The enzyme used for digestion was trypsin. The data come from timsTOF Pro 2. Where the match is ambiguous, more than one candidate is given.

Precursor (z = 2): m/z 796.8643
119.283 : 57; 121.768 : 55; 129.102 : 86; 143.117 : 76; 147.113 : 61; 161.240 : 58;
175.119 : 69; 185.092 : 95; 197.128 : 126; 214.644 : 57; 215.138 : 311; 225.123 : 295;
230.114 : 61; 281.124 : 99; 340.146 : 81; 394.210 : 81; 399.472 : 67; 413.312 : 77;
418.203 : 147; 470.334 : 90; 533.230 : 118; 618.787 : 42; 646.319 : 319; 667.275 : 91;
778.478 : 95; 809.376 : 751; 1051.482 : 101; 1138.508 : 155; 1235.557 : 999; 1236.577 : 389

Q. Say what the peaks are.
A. 175.119: y1 | 185.092: int(PS) | 215.138: a2 | 225.123: b2-18 | 340.146: b3-18 | 418.203: y3 | 533.230: y4 | 646.319: y5 | 667.275: y11-17^2+ | 809.376: y6 | 1051.482: y8 | 1138.508: y9 | 1235.557: y10

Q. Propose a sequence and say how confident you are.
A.
  ELDPSNQYLDNER (0.99)

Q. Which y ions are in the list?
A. y1, y3, y4, y5, y6, y8, y9 and y10.

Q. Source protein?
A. PHD-type domain-containing protein (GSPATT00013186001, A0D3V4), residues 440 to 452.

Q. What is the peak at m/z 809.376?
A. The peak at m/z 809.376 is the ion y6, which here means the last 6 residues (YLDNER), charge 1+.